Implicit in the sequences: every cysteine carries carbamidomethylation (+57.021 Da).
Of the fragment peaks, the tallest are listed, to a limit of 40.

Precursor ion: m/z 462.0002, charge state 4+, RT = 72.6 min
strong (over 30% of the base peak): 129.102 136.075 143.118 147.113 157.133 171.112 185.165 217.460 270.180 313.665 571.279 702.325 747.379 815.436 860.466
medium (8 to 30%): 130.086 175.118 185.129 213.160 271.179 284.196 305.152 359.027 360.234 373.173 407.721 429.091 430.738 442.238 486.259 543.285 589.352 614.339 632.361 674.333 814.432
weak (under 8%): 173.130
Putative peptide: AVRDEMIAVLDEKLDK, probability 99%
Modified residues: none
Molecular formula: C79H137N21O27S
Mass error: +0.2 ppm
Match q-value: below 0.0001
Protein match: Fe-S cluster assembly protein SufD (sufD, A0AAX1K0Z8)
Protein positions: 404-419
Assignments:
* 129.102 = y1-H2O+
* 130.086 = y1-NH3+
* 143.118 = a2+
* 147.113 = y1+
* 157.133 = IA-CO internal
* 171.112 = b2+
* 185.129 = IA internal
* 185.165 = VL-CO internal
* 213.160 = VL internal
* 284.196 = IAV internal
* 430.738 = y7++
* 442.238 = b4+
* 543.285 = a5+
* 571.279 = b5+
* 614.339 = y5-H2O+
* 632.361 = y5+
* 702.325 = b6+
* 747.379 = y6+
* 860.466 = y7+

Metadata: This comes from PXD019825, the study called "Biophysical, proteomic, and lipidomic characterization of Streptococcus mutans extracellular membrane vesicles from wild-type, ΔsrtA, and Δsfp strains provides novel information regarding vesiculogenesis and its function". Organism(s): Streptococcus mutans serotype C. Recorded for this sample: material: cytoplasmic membrane; medium: Terleckyj defined medium; genotype: srtA deletion. Digestion enzyme: trypsin. What were the spectra measured on? Q Exactive HF.